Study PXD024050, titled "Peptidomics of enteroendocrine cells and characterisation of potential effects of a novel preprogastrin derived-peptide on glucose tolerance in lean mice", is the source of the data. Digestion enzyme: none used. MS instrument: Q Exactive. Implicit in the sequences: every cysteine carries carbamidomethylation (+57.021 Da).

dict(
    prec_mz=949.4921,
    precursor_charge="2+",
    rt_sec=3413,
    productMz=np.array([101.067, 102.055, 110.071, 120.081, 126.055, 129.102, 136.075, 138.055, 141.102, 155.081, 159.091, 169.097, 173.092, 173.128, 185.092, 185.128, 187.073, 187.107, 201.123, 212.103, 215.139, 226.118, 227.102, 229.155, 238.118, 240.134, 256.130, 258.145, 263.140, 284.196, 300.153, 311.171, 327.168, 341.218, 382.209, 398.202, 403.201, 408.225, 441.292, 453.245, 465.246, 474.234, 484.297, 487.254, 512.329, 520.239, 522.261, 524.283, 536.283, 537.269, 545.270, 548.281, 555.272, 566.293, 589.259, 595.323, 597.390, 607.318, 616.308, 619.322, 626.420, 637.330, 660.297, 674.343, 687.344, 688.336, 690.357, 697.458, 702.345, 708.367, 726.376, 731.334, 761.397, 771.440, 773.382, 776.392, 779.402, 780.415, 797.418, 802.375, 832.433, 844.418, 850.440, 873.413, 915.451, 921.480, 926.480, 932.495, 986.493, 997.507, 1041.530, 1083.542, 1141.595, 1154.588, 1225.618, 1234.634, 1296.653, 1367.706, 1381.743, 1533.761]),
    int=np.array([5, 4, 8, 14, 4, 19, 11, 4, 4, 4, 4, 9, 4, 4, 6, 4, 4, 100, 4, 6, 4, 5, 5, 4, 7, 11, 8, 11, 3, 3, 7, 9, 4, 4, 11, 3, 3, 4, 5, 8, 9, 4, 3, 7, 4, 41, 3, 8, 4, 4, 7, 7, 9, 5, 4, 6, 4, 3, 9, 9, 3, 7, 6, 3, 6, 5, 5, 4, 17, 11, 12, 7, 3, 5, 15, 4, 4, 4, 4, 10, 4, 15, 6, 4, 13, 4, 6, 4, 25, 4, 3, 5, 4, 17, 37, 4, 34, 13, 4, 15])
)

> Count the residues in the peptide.
It has 22 residues.

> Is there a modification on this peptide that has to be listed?
No modification to report.

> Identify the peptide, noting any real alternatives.
LADPSAFAAAAPAAAATTAAPA
Certainty: 99%

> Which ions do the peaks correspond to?
y2: 187.107
y3: 258.145
b2: 185.128
b3: 300.153
b6: 555.272
b7: 702.345
b8: 773.382
b9: 844.418
b10: 915.451
b11: 986.493
b12: 1083.542
b13: 1154.588
b14: 1225.618
b15: 1296.653
y2-H2O: 169.097
y3-H2O: 240.134
y4-H2O: 311.171
y9-H2O: 726.376
y10-H2O: 797.418
b6-H2O: 537.269
internal-AT-H2O: 155.081
internal-AT: 173.092
internal-PS: 185.092
internal-AD: 187.073
internal-PSA-H2O: 238.118
internal-PSA: 256.130
internal-PAAAA: 382.209
internal-PSAFA: 474.234
internal-PSAFAA: 545.270
imm(F): 120.081

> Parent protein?
Large ribosomal subunit protein uL10 (Rplp0, P14869), residues 269 to 290.

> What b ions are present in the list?
b2, b3, b6, b7, b8, b9, b10, b11, b12, b13, b14 and b15.

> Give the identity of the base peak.
m/z 187.107 is assigned as y2, that is, the last 2 residues (PA), charge 1+.